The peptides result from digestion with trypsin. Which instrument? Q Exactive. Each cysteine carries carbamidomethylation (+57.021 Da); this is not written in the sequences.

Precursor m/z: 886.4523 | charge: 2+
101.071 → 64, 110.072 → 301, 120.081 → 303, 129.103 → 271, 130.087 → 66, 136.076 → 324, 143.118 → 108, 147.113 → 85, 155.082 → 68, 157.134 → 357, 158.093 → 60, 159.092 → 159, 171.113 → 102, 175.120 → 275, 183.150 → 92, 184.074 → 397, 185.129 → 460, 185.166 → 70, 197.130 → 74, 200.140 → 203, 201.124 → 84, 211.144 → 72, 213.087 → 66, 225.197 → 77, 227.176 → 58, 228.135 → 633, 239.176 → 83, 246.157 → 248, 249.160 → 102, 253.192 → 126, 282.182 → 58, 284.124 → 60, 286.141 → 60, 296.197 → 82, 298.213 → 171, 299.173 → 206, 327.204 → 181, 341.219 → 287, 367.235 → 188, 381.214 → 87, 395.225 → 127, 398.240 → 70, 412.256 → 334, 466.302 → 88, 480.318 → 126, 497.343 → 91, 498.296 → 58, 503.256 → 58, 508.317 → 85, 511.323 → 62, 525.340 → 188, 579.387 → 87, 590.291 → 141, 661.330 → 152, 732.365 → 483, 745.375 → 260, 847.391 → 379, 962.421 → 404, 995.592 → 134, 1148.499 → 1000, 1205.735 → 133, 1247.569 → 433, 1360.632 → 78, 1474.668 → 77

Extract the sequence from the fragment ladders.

The precursor appears at m/z 886.4523 with charge 2+; its neutral mass is 1770.890 Da.

For the y series, read from the C-terminus and start from water plus a proton (19.018):
y1 175.120: +156.102 = R
y2 246.157: +71.037 = A
y4 503.256: +257.099 = maybe A + W, or C(+57.02) + P, or E + Q; order not shown
y5 590.291: +87.035 = S
y6 661.330: +71.039 = A
y7 732.365: +71.035 = A
y8 847.391: +115.026 = D
y9 962.421: +115.030 = D
y10 1148.499: +186.078 = W
y11 1247.569: +99.070 = V
Whole peptide (MH+) minus the last y ion: 524.33 = residues not identified by this step

b series | from N-terminus | start H+ (1.007):
b2 185.129: +184.122 = maybe A + L/I; order not shown
b3 298.213: +113.084 = L/I
b4 412.256: +114.043 = N
b5 525.340: +113.084 = L/I

The steps fix <184.122>LNLVWDDAAS<257.099>AR, where a mass stands for residues that they leave open. Mass does not tell L from I, so L stands for either.

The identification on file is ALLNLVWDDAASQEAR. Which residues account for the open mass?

- AL: calculated 184.121, observed 184.122
- QE: calculated 257.101, observed 257.099
The peptide's calculated mass is 1770.890 Da.

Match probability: 99%
Annotation: {"immonium Q": 101.071, "a2": 157.134, "y1-17": 158.093, "immonium W": 159.092, "y1": 175.120, "b2": 185.129, "LN-28 internal": 200.140, "LL internal": 227.176, "LN internal": 228.135, "y2": 246.157, "b3": 298.213, "NLV internal": 327.204, "LLN internal": 341.219, "b4": 412.256, "a5": 497.343, "y4": 503.256, "b5-17": 508.317, "b5": 525.340, "y5": 590.291, "y6": 661.330, "y7": 732.365, "y8": 847.391, "y9": 962.421, "y10": 1148.499, "y11": 1247.569}